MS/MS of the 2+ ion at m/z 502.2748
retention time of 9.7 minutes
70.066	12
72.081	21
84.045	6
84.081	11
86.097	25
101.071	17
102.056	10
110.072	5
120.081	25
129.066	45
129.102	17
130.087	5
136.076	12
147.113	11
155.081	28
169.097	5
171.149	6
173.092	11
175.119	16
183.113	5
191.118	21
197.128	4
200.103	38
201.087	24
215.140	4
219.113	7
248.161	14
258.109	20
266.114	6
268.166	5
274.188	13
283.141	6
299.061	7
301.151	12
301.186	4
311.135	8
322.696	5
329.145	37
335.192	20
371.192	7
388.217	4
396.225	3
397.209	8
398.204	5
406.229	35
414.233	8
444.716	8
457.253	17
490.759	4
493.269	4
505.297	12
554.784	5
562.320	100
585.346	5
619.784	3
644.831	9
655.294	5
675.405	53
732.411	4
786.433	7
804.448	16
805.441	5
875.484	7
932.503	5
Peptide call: AGAEIGVASTK, near certain, 99%
Chemical formula: C42H74N12O16
Precursor mass error: +0.5 ppm
Share of listed intensity explained: 68%
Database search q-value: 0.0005
Measured neutral mass: 1002.535 Da
Peak identities:
  147.113 y1
  248.161 y2
  335.192 y3
  406.229 y4
  505.297 y5
  562.320 y6
  675.405 y7
  804.448 y8
  875.484 y9
  932.503 y10
  129.066 b2
  200.103 b3
  329.145 b4
  129.102 y1-18
  130.087 y1-17
  388.217 y4-18
  786.433 y8-18
  311.135 b4-18
  101.071 a2
  301.151 a4
  493.269 parent-18^2
  173.092 internal AE-28
  201.087 internal AE
  258.109 internal GAE
  371.192 internal GAEI
  72.081 imm V
  84.045 imm E-18
  84.081 imm K-17
  86.097 imm L/I
  102.056 imm E

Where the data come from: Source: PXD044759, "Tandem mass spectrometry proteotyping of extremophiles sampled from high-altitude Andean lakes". Conditions of this sample: organism: unclassified Chromatiaceae bacterium; strain: isolate SS13; material: cells. Peptides were produced with trypsin as the protease. Recorded on Q Exactive HF.